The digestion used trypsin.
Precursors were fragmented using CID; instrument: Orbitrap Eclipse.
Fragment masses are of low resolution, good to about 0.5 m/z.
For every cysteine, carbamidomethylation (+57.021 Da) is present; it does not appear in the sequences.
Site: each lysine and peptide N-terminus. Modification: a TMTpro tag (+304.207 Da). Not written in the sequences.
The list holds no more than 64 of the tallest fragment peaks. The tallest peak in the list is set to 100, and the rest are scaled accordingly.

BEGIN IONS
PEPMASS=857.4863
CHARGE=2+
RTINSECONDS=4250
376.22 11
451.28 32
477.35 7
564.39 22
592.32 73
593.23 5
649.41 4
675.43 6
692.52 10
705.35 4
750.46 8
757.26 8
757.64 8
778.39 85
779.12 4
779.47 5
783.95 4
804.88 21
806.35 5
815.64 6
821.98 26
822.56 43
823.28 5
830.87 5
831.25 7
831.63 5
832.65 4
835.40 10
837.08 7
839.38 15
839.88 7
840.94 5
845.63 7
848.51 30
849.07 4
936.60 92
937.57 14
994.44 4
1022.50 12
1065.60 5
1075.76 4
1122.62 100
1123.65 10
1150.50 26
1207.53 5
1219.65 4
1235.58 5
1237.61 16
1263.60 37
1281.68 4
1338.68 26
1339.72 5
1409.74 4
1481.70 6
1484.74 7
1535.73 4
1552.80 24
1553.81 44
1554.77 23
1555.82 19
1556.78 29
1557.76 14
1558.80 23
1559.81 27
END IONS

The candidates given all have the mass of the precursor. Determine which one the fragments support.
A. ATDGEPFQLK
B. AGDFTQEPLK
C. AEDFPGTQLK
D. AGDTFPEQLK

ATDGEPFQLK, candidate A.

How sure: 0.99
Explained peaks: 376.22 b1; 451.28 y1; 477.35 b2; 564.39 y2; 592.32 b3; 593.23 b3 M+1; 649.41 b4; 675.43 y3-17; 692.52 y3; 750.46 a5; 778.39 b5; 839.38 y4; 848.51 parent-18(2+); 936.60 y5; 937.57 y5 M+1; 994.44 a7; 1022.50 b7; 1065.60 y6; 1122.62 y7; 1123.65 y7 M+1; 1150.50 b8; 1219.65 y8-18; 1235.58 a9; 1237.61 y8; 1263.60 b9; 1338.68 y9; 1339.72 y9 M+1